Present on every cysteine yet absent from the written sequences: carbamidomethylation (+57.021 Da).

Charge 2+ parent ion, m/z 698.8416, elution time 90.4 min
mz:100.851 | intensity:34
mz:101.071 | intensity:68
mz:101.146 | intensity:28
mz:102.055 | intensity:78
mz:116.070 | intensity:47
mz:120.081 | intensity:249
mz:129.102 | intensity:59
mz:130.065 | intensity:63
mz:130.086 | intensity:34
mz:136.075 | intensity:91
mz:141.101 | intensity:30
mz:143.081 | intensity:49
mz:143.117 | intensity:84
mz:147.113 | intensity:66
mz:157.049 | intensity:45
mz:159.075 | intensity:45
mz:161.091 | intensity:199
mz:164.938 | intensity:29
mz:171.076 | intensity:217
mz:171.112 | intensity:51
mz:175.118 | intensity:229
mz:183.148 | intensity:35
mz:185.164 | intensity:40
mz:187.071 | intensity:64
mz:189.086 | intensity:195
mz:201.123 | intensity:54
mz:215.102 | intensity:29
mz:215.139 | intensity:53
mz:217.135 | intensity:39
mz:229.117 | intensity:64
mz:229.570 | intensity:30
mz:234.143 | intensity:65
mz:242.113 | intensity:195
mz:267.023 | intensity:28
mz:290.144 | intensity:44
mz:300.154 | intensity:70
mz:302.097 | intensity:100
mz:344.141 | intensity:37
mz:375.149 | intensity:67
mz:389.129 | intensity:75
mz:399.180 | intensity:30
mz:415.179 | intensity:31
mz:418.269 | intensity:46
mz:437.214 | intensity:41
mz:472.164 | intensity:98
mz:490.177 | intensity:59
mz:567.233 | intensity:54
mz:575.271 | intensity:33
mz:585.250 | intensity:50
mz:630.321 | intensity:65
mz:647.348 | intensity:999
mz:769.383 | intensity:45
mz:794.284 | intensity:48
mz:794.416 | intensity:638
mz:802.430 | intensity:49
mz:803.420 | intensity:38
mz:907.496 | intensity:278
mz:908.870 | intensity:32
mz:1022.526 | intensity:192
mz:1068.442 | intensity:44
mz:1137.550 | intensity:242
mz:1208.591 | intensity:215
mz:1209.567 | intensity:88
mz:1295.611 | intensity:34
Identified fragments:
| m/z | ion |
|---|---|
| 120.081 | Imm-F |
| 159.075 | int SA |
| 161.091 | a2 |
| 171.076 | b2-H2O |
| 175.118 | y1 |
| 187.071 | int AD |
| 189.086 | b2 |
| 201.123 | int DL-CO |
| 229.117 | int DL |
| 242.113 | b3-H2O |
| 290.144 | y2 |
| 302.097 | int ADD |
| 344.141 | int DDL |
| 375.149 | b4 |
| 389.129 | int SADD |
| 415.179 | int ADDL |
| 437.214 | y3 |
| 472.164 | b5-H2O |
| 490.177 | b5 |
| 585.250 | b6-H2O |
| 630.321 | y5-NH3 |
| 647.348 | y5 |
| 794.416 | y6 |
| 907.496 | y7 |
| 1022.526 | y8 |
| 1137.550 | y9 |
| 1208.591 | y10 |
| 1295.611 | y11 |
Best match: TSADDLFPLFDR [confident]
PTMs: none
Formula: C63H93N15O21
Theoretical neutral mass: 1395.6670 Da
Share of listed intensity explained: 73%
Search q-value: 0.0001
Precursor neutral mass: 1395.669 Da
Residues whose order the peaks leave open: P8-L9

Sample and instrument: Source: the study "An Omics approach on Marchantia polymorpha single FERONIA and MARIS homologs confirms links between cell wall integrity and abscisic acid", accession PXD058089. The sample material stems from Marchantia polymorpha. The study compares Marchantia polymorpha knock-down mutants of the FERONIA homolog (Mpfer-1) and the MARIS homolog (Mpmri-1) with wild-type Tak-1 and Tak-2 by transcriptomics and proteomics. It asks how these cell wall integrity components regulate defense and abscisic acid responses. Sample conditions: run type: fraction series; material: thallus with rhizoids; pooled conditions: Tak-1, Tak-2, Mpfer-1, Mpmri-1; extract: strong cation exchange fractionation; fraction: SCX fraction 5. Digestion was done with trypsin. Measured on Q Exactive Plus (HCD).